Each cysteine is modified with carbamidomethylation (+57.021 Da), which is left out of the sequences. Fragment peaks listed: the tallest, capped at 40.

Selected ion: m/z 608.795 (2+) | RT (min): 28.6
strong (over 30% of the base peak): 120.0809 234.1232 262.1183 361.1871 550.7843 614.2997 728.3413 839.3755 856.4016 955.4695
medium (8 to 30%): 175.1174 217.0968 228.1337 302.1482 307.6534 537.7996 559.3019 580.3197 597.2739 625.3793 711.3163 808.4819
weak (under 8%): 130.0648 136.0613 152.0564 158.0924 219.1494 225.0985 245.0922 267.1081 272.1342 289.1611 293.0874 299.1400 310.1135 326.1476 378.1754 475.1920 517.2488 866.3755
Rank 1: NFVQNPNNNR - near certain, 99%
Chemical formula: C50H77N19O17; Explained intensity: 77%; Source protein: Tetratricopeptide repeat protein 1 (TTC1, Q99614); Residues: 283-292; Protein's organism: Homo sapiens; Neutral mass: 1215.575 Da
Annotated peaks:
614.2997 → y5+
234.1232 → a2+
856.4016 → y7+
728.3413 → y6+
955.4695 → y8+
262.1183 → b2+
361.1871 → b3+
120.0809 → Imm-F
839.3755 → y7-NH3+
175.1174 → y1+
597.2739 → y5-NH3+
711.3163 → y6-NH3+
307.6534 → y5++
228.1337 → int VQ
517.2488 → y4+
289.1611 → y2+
272.1342 → y2-NH3+
326.1476 → int NPN
158.0924 → y1-NH3+
245.0922 → b2-NH3+
299.1400 → y5-NH3++

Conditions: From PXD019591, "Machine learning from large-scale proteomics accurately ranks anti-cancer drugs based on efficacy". Sample source (organism): Homo sapiens. Sample details: material: cancer cell line. Digest: trypsin. Acquisition was done on Q Exactive Plus.